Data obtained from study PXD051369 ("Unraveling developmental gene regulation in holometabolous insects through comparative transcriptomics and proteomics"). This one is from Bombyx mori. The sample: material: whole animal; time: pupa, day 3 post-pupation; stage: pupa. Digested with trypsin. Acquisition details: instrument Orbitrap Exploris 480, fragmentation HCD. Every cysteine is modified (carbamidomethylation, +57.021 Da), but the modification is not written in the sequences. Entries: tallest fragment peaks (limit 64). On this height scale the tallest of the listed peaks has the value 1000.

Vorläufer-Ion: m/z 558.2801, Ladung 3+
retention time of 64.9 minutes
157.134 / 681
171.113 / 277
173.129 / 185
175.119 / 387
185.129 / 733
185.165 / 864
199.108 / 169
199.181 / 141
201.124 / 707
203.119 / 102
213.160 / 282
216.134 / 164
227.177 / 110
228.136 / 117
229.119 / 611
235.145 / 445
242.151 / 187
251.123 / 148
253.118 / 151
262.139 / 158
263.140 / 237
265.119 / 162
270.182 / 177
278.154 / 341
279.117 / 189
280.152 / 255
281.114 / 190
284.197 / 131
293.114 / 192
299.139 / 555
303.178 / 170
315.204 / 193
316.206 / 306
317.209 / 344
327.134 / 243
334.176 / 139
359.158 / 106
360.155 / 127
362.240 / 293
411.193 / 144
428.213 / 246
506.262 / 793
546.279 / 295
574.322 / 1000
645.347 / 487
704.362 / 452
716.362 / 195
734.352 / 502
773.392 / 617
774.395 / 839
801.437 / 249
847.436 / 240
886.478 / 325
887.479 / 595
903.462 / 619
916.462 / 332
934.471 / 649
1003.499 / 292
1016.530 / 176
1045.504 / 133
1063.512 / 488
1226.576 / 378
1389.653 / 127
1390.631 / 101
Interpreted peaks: 157.134 is a2 | 185.129 is b2 | 284.197 is b3 | 334.176 is int(AVY) | 362.240 is y3 | 428.213 is int(PDSK) | 574.322 is y5 | 734.352 is y6 | 847.436 is y7 | 916.462 is y8-18 | 934.471 is y8 | 1045.504 is y9-18 | 1063.512 is y9 | 1226.576 is y10
Candidates, best first:
  IAVYYESLCPDSKK: 0.99
PTMs: only the fixed ones | Error: +0.4 ppm | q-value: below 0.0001 | Stretches of unproven order: I1-A2, P10-D11, S12-K14